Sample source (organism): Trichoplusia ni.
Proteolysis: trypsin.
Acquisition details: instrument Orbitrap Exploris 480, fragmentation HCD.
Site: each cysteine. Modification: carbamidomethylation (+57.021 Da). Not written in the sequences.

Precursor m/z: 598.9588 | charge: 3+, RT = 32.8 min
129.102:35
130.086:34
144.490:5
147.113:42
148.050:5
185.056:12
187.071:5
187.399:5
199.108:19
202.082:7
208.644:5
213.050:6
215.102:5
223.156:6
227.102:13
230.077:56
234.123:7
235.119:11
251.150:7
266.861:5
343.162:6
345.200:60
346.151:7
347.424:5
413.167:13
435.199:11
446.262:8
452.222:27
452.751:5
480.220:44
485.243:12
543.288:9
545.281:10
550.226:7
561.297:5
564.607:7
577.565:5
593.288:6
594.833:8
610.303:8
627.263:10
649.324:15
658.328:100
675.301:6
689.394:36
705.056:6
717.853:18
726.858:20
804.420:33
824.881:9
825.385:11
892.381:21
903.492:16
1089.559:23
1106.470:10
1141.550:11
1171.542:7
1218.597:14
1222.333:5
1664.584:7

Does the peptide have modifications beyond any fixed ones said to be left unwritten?
Negative.

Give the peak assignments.
- y1 +K, 147.113
- y4 +TPT, 446.262
- y6 +SR, 689.394
- y6++, 345.200
- y7 +D, 804.420
- y8 +V, 903.492
- y10 +GE, 1089.559
- y10++, 545.281
- y11 +E, 1218.597
- y12++ +P, 658.328
- y13++ +H, 726.858
- b2 +DN, 230.077
- b3 +L, 343.162
- b4 +H, 480.220
- b8, 892.381
- b10 +VD, 1106.470
- b12++ +SR, 675.301
- b15++ +TPT, 824.881
- y1-H2O, 129.102
- y1-NH3, 130.086
- y12-H2O++, 649.324
- y13-H2O++, 717.853
- b2-NH3, 213.050
- a2, 202.082
- a4, 452.222
- precursor-NH3+++, 593.288
- int(EG), 187.071
- int(TP), 199.108
- int(VD), 215.102
- int(LH-CO), 223.156
- int(PE), 227.102
- int(HP), 235.119
- int(LH), 251.150
- int(PEGE), 413.167
- int(PEGEVD), 627.263
- b15++ M+1, 825.385

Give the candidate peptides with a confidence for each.
DNLHPEGEVDSRTPTK
Certainty: 0.99
Could also be: -

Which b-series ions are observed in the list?
b2, b3, b4, b8, b10, b12 and b15.